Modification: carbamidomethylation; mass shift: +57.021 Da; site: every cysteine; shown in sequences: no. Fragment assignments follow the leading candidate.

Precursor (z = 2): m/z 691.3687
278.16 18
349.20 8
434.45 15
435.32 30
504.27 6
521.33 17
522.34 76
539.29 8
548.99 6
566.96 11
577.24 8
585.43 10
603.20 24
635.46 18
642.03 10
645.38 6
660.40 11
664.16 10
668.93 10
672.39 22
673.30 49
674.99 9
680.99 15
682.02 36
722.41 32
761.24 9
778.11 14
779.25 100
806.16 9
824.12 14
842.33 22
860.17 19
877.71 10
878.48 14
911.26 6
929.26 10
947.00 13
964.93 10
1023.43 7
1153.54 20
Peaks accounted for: 435.32 is y5 | 522.34 is y6 +S | 635.46 is y7 +I | 722.41 is y8 +S | 779.25 is y9 +G | 878.48 is y10 +V | 1153.54 is y13 +STS | 577.24 is y13^2 | 642.03 is y14^2 +E | 603.20 is b6 | 660.40 is b7 +G | 585.43 is b6-H2O | 842.33 is b9-H2O | 682.02 is parent-H2O^2
Call: VESTSVGSISPGGAK[+6.0201]
Probability: 99%
Modified residues: a heavy SILAC label on K15
Calculated mass: 1380.7192 Da
Error: +2.6 ppm
Organism: Mus musculus
Measured neutral mass: 1380.723 Da

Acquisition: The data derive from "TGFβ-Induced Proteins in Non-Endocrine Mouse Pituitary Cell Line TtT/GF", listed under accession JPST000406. The biological material was derived from Mus musculus. Enzyme: trypsin. Instrument: LTQ Orbitrap. MS2 resolution: low (0.5 m/z tolerance).